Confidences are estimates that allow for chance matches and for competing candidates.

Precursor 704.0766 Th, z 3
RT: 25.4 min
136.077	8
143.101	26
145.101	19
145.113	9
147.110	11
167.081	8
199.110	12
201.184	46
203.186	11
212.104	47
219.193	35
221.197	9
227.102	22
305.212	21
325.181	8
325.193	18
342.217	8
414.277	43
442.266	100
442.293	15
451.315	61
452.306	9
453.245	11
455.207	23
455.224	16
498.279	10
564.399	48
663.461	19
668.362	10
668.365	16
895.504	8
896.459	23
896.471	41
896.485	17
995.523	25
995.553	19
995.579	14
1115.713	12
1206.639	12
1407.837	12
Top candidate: (itraq8)-HPEIDVPNLQVIK(itraq8)
Posterior probability: 0.99
Elemental formula: C82[13C]14H160N24[15N]2O26
Theoretical neutral mass: 2109.2407 Da
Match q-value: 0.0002
Measured neutral mass: 2109.208 Da
Residues whose order the peaks leave open: P2-E3, I4-D5, P7-N8, L9-Q10
Identified fragments:
- 451.315: y1
- 564.399: y2
- 663.461: y3
- 1115.713: y7
- 442.266: b1
- 668.365: b3
- 896.485: b5
- 995.553: b6
- 498.279: b6 2+
- 1206.639: b8
- 414.277: a1
- 212.104: internal PN
- 227.102: internal PE
- 453.245: internal PNLQ
- 305.212: tag ion

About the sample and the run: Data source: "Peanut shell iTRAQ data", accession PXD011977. The sample was sourced from Arachis hypogaea. Recorded for this sample: run type: fraction series; material: shell; extract: high-pH reversed-phase peptide fraction; itraq channels: mixed treatment conditions. Protein cleavage by trypsin. Acquired on TripleTOF 5600.